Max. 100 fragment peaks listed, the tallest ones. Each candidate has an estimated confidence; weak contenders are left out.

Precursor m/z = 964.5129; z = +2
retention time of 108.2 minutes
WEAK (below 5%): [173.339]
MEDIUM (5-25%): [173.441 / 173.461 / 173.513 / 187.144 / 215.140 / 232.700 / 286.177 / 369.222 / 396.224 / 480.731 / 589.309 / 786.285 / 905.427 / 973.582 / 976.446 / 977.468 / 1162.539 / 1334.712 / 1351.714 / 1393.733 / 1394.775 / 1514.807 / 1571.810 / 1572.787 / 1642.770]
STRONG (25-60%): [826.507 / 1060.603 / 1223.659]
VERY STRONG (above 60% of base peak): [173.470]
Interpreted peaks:
a(2): 187.144
b(2): 215.140
b(3): 286.177
b(5)-H2O: 396.224
y(8): 826.507
y(9): 973.582
y(10): 1060.603
y(11): 1223.659
y(12)-NH3: 1334.712
y(12): 1351.714
y(13): 1514.807
y(14): 1571.810
Matches:
1) TLAAGYQYSFPELGVALK	99%
PTMs: none
Formula: C91H138N20O26
Calculated monoisotopic mass: 1927.0091 Da
Backbone bonds with an ion: 9 of 17
Measured neutral mass: 1927.011 Da
Order taken from the database: T1-L2, P11-K18

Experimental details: The sample is from Sus scrofa. Proteolytic enzyme: trypsin. These spectra were measured on Orbitrap Fusion.